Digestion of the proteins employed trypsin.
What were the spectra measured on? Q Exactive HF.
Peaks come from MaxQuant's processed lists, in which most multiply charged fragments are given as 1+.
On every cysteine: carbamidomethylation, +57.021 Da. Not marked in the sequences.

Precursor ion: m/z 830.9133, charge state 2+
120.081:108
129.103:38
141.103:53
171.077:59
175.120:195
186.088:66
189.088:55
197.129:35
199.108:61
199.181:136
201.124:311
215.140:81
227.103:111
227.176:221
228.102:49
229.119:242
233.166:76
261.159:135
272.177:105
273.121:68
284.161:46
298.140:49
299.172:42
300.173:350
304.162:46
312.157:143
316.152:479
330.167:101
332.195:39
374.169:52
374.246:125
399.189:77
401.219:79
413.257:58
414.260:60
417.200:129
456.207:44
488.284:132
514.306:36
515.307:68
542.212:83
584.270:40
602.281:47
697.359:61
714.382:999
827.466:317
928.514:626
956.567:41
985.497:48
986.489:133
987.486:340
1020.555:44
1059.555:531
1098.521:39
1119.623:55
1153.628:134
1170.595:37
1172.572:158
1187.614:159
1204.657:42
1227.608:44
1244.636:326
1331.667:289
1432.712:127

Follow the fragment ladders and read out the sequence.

Converting the precursor at m/z 830.9133 (2+) to neutral mass gives 1659.812 Da.

Stepping through the y ions from the C-terminus, beginning from water plus a proton (19.018):
y1 175.120: +156.102 = R
y2 304.162: +129.042 = E
y4 488.284: +184.122 = possibly A + L/I (order not shown)
y6 714.382: +226.098 = possibly E + P (order not shown)
y7 827.466: +113.084 = L/I
y8 928.514: +101.048 = T
y9 1059.555: +131.041 = M
y10 1187.614: +128.059 = Q
y11 1244.636: +57.022 = G
y12 1331.667: +87.031 = S
y13 1432.712: +101.045 = T
The last y ion falls 228.11 short of MH+, which corresponds to possibly D + L/I, or E + V, or M + P (order not shown)

We read the b series from the N-terminus, starting from a proton (1.007):
b2 229.119: +228.112 = possibly D + L/I, or E + V, or M + P (order not shown)
b3 330.167: +101.048 = T
b4 417.200: +87.033 = S
b6 602.281: +185.081 = possibly A + N, or G + Q (order not shown)

Partial sequence: (228.112 Da)TSGQMTL(226.098 Da)(184.122 Da)ER. Each L may be isoleucine.

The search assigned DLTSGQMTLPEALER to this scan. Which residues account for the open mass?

Gap 228.112 -> DL (228.111)
Gap 226.098 -> PE (226.095)
Gap 184.122 -> AL (184.121)
Total: 1659.814 Da calculated, 1659.812 Da from the precursor.

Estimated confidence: very strong
Peak annotations: {"internal TS-H2O": 171.077, "y1": 175.120, "internal GQ": 186.088, "internal TS": 189.088, "internal LT-H2O": 197.129, "internal PE-CO": 199.108, "a2": 201.124, "internal LT": 215.140, "internal PE": 227.103, "b2": 229.119, "internal SGQ": 273.121, "internal PEA": 298.140, "y2": 304.162, "b3-H2O": 312.157, "b3": 330.167, "internal TSGQ": 374.169, "b4-H2O": 399.189, "b4": 417.200, "b5-H2O": 456.207, "y4": 488.284, "b6-H2O": 584.270, "b6": 602.281, "y6-NH3": 697.359, "y6": 714.382, "y7": 827.466, "y8": 928.514, "y9": 1059.555, "y10-NH3": 1170.595, "y10": 1187.614, "y11-NH3": 1227.608, "y11": 1244.636, "y12": 1331.667, "y13": 1432.712}